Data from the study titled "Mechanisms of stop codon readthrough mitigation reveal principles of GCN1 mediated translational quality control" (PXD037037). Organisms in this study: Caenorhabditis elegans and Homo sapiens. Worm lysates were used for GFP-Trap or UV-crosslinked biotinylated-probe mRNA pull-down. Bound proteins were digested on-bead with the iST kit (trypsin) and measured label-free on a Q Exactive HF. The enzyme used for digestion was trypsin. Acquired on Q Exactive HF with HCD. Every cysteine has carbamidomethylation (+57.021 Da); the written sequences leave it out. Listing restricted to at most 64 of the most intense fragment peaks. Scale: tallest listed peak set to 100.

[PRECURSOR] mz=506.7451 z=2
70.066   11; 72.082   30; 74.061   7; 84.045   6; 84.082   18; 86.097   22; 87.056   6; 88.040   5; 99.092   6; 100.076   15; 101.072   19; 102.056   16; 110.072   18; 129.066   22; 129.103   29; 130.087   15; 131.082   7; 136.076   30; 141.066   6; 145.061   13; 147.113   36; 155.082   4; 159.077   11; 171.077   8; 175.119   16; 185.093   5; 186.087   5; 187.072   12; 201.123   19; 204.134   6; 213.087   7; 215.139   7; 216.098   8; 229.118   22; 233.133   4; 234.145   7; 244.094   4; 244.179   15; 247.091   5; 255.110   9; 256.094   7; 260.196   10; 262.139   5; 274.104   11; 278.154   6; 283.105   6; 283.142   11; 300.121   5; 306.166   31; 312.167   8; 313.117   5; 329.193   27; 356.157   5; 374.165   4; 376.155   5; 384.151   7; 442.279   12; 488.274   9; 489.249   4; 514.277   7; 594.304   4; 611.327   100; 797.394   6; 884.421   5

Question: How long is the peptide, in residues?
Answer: Residue count: 11.

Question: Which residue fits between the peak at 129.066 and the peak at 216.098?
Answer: Here the gap is 87.032, a match for serine (S) with its residue mass of 87.032.

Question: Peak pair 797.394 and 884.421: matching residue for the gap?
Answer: They sit 87.027 apart, and that matches serine (S) (residue mass 87.032).

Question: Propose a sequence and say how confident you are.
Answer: GASGEPGQPGR 99%

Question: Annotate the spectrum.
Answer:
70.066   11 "immonium P"; 72.082   30 "unknown"; 74.061   7 "unknown"; 84.045   6 "immonium E-18"; 84.082   18 "unknown"; 86.097   22 "unknown"; 87.056   6 "unknown"; 88.040   5 "unknown"; 99.092   6 "unknown"; 100.076   15 "unknown"; 101.072   19 "a2"; 102.056   16 "immonium E"; 110.072   18 "unknown"; 129.066   22 "b2"; 129.103   29 "unknown"; 130.087   15 "unknown"; 131.082   7 "unknown"; 136.076   30 "unknown"; 141.066   6 "unknown"; 145.061   13 "unknown"; 147.113   36 "unknown"; 155.082   4 "unknown"; 159.077   11 "unknown"; 171.077   8 "unknown"; 175.119   16 "y1"; 185.093   5 "unknown"; 186.087   5 "unknown"; 187.072   12 "unknown"; 201.123   19 "unknown"; 204.134   6 "unknown"; 213.087   7 "unknown"; 215.139   7 "unknown"; 216.098   8 "b3"; 229.118   22 "unknown"; 233.133   4 "unknown"; 234.145   7 "unknown"; 244.094   4 "unknown"; 244.179   15 "unknown"; 247.091   5 "unknown"; 255.110   9 "b4-18"; 256.094   7 "int SGE-18"; 260.196   10 "unknown"; 262.139   5 "unknown"; 274.104   11 "int SGE"; 278.154   6 "unknown"; 283.105   6 "unknown"; 283.142   11 "int PGQ"; 300.121   5 "unknown"; 306.166   31 "y6^2"; 312.167   8 "y3-17"; 313.117   5 "unknown"; 329.193   27 "y3"; 356.157   5 "unknown"; 374.165   4 "unknown"; 376.155   5 "unknown"; 384.151   7 "b5-18"; 442.279   12 "unknown"; 488.274   9 "unknown"; 489.249   4 "unknown"; 514.277   7 "y5"; 594.304   4 "y6-17"; 611.327   100 "y6"; 797.394   6 "y8"; 884.421   5 "y9"

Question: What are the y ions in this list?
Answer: y1, y3, y5, y6, y8 and y9.

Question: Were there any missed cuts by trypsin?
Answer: Zero missed sites.

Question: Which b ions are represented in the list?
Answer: b2 and b3.